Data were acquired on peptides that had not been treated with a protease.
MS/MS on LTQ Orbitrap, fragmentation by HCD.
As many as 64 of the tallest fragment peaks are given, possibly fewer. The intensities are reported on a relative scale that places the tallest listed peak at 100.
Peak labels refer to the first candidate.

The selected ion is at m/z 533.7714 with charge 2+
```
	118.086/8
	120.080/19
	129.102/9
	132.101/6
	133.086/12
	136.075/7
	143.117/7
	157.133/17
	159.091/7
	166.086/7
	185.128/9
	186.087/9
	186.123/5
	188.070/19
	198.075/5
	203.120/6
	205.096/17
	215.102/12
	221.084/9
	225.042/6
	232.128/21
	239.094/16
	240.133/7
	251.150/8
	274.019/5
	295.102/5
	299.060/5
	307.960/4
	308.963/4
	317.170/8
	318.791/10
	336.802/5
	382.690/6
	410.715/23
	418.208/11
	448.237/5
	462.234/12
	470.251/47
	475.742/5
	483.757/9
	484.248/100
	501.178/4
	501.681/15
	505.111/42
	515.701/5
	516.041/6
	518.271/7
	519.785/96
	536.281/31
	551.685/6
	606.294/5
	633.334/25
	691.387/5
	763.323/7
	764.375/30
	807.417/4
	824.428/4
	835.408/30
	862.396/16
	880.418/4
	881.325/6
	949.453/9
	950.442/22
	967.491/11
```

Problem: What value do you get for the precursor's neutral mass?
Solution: Take the m/z, subtract 1.00728, multiply what remains by 2, and you get 1065.528 Da.

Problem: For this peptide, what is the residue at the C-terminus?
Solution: Valine, i.e. V.

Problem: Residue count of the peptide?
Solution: The peptide is 10 residues long.

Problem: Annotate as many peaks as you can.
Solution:
mz,ion
118.086,y1 +V
232.128,y2 +N
251.150,b2 +HL
536.281,b5 +LGD
633.334,b6 +P
317.170,b6++
764.375,b7 +M
382.690,b7++
835.408,b8 +A
418.208,b8++
949.453,b9 +N
215.102,y2-NH3
518.271,b5-H2O
807.417,a8

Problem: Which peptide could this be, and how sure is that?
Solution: HLLGDPMANV
Probability correct: 99%

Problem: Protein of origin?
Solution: Protein YIF1A (YIF1A, O95070), residues 53 to 62.

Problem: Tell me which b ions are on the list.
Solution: b2, b5, b6, b7, b8 and b9.

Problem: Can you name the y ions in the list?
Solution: y1 and y2.